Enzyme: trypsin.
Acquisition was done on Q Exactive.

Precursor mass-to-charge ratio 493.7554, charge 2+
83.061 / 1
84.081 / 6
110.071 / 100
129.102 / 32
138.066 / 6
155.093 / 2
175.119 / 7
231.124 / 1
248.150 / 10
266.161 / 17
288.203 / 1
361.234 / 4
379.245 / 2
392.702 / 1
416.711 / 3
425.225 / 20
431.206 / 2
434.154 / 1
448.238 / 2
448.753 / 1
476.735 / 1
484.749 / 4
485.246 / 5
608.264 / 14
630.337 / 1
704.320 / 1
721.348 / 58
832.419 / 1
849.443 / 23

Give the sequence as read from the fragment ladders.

Converting the precursor at m/z 493.7554 (2+) to neutral mass gives 985.496 Da.

y ions in order from the C-terminus, measured from water plus a proton (19.018):
y1 175.119: +156.101 = R
y2 288.203: +113.084 = L/I
y3 448.238: +160.035 = C(+57.02)
y4 608.264: +160.026 = C(+57.02)
y5 721.348: +113.084 = L/I
y6 849.443: +128.095 = K
MH+ exceeds the last y ion by 137.06, corresponding to H

b series, N-terminal end first, starting from the mass of a proton (1.007):
b2 266.161: +265.154 = a gap that may be H + K (this step gives no order)
b3 379.245: +113.084 = L/I

Matched peptide: HKLC[+57.0215]C[+57.0215]LR. Calculated mass: 985.495 Da. Caveat: nothing in these steps tells L from I.

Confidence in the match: 0.99
Matched peaks: 110.07 [Imm-H]; 721.35 [y5]; 849.44 [y6]; 425.23 [y6 2+]; 266.16 [b2]; 608.26 [y4]; 248.15 [b2-H2O]; 175.12 [y1]; 84.08 [Imm-K-NH3]; 485.25 [parent-NH3 2+]; 361.23 [b3-H2O]; 484.75 [parent-H2O 2+]; 416.71 [y6-NH3 2+]; 448.24 [y3]; 379.25 [b3]; 431.21 [y3-NH3]; 704.32 [y5-NH3]; 832.42 [y6-NH3]; 288.20 [y2]; 434.15 [int(LC[+57.0215]C[+57.0215])]